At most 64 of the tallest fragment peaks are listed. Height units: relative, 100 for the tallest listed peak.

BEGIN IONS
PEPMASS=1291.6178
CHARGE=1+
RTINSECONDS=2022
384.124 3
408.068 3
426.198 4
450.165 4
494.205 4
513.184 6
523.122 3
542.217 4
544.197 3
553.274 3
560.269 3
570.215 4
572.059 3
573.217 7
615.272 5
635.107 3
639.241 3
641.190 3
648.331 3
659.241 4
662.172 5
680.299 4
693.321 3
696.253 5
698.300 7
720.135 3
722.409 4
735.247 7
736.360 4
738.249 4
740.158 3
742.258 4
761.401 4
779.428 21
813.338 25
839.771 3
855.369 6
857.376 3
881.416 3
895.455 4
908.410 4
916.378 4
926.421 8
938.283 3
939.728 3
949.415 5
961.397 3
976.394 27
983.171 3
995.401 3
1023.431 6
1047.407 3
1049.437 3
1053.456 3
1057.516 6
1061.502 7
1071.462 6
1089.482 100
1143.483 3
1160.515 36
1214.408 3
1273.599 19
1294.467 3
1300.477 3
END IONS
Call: YAYDGKDYIAL
Estimated confidence: uncertain
Other candidates: YAYDGKDYLAL - uncertain
Measured neutral mass: 1290.611 Da
Ions assigned (top candidate):
b9: 1089.482
b10: 1160.515
b8: 976.394
b7: 813.338
y7: 779.428
precursor-H2O: 1273.599
b6: 698.300
b9-H2O: 1071.462
b4: 513.184
y9: 1057.516
b6-H2O: 680.299
b5: 570.215
a5: 542.217
y7-H2O: 761.401
y6: 722.409
b10-NH3: 1143.483

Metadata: Species of origin: Homo sapiens. Conditions of this sample: material: pleural effusion cells; clinical group: epithelioid malignant pleural mesothelioma; extract: HLA class I peptides (W6/32 immunoprecipitation). The experiment did not involve protease digestion of the sample. MS used: Bruker Daltonics timsTOF series.